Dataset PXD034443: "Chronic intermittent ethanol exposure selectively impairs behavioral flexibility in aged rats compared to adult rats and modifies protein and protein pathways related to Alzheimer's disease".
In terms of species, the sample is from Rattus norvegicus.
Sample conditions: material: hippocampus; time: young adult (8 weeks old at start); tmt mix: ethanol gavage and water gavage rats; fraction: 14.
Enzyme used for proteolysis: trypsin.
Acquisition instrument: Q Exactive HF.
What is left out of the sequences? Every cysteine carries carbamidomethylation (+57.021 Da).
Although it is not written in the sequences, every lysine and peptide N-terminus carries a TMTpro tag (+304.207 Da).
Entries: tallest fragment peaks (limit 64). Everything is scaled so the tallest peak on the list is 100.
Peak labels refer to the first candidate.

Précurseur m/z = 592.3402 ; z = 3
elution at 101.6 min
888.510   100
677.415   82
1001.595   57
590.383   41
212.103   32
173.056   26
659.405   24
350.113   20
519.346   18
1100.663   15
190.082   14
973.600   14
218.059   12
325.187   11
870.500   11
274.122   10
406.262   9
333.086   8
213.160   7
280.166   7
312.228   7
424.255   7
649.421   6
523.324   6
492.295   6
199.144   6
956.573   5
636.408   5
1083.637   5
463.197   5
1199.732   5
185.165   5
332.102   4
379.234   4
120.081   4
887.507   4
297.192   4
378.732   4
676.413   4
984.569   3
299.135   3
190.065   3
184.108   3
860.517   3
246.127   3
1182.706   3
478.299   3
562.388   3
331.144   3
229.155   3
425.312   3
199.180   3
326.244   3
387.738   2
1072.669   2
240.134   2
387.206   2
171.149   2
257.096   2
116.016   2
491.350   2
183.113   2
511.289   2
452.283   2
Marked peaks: 888.51 is b6 | 677.42 is b4 | 1001.60 is b7 | 590.38 is b3 | 212.10 is PN internal | 173.06 is y2-NH3 | 659.41 is b4-H2O | 350.11 is y3 | 519.35 is b2 | 1100.66 is b8 | 190.08 is y2 | 973.60 is a7 | 218.06 is CG internal | 325.19 is PNI internal | 870.50 is b6-H2O | 274.12 is LC internal | 406.26 is b1 | 333.09 is y3-NH3 | 213.16 is IV internal | 312.23 is IVV internal | 424.26 is PNIV internal | 649.42 is a4 | 523.32 is PNIVV internal | 199.14 is VV internal | 636.41 is PNIVVI internal | 1083.64 is b8-NH3 | 463.20 is y4 | 1199.73 is b9 | 185.17 is IV-CO internal | 332.10 is y3-H2O | 887.51 is y8 | 984.57 is b7-NH3 | 299.14 is SPN internal | 190.07 is CG-CO internal | 184.11 is PN-CO internal | 860.52 is a6 | 246.13 is LC-CO internal | 1182.71 is b9-NH3 | 562.39 is a3 | 331.14 is LCG internal | 425.31 is IVVI internal | 326.24 is VIL internal | 1072.67 is a8 | 387.21 is ILC internal | 171.15 is VV-CO internal | 491.35 is a2
Top hit: TLASPNIVVILCGN
Reliability: near certain, 99%
Chemical formula: C72[13C]7H136N18[15N]2O23S
Theoretical neutral mass: 1773.9983 Da
Precursor error: +0.2 ppm
Share of listed intensity explained: 91%
Cleavages seen: 11 of 13
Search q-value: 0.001
Protein match: Ras-related protein Rab-4B (Rab4b, P51146)
Organism: Rattus norvegicus
Observed mass: 1773.999 Da